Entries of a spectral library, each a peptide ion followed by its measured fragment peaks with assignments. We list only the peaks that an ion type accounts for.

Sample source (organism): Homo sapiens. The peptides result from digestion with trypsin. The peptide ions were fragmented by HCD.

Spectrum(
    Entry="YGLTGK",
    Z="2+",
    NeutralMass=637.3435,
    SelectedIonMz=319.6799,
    mz=np.array([136.08, 475.29, 305.18, 204.14, 129.10, 418.27, 147.11, 221.09, 186.12, 457.28, 130.09, 193.10, 287.17, 400.26, 143.12, 171.11, 272.16, 329.18, 187.11]),
    RelativeIntensity=np.array([100.00, 61.52, 30.69, 22.19, 13.34, 11.47, 9.16, 8.69, 6.89, 5.96, 5.53, 5.14, 4.08, 3.96, 2.65, 2.17, 2.00, 1.66, 1.63]),
    annotation=["imm Y", "y5", "y3", "y2", "y1-18", "y4", "y1", "b2", "y2-18", "y5-18", "y1-17", "a2", "y3-18", "y4-18", "GL-28 internal", "GL internal", "GLT internal", "GLTG internal", "y2-17"]
)
Certainty: 0.99

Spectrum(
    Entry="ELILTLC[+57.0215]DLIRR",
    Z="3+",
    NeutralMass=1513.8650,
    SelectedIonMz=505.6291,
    mz=np.array([215.14, 523.79, 580.34, 175.12, 199.18, 473.27, 279.20, 636.88, 815.42, 243.13, 416.73, 102.06, 655.39, 225.12, 227.18, 571.33, 133.04, 557.39, 112.09, 928.50, 158.09, 540.36, 389.15, 276.07, 1029.56]),
    RelativeIntensity=np.array([100.00, 87.94, 81.84, 79.39, 35.69, 35.64, 34.84, 34.81, 28.56, 27.08, 16.89, 14.84, 14.73, 14.66, 14.26, 14.01, 12.36, 11.83, 10.62, 9.72, 9.41, 9.19, 8.73, 8.57, 8.52]),
    annotation=["a2", "y8^2", "y9^2", "y1", "LI-28 internal", "y7^2", "y4^2", "y10^2", "y6-17", "b2", "y6^2", "a1", "y5-17", "b2-18", "LI internal", "y9-18^2", "imm C(cam)", "y4", "imm R-17", "y7-17", "y1-17", "y4-17", "LC[+57.0215]D internal", "C[+57.0215]D internal", "y8-17"]
)
Certainty: 0.99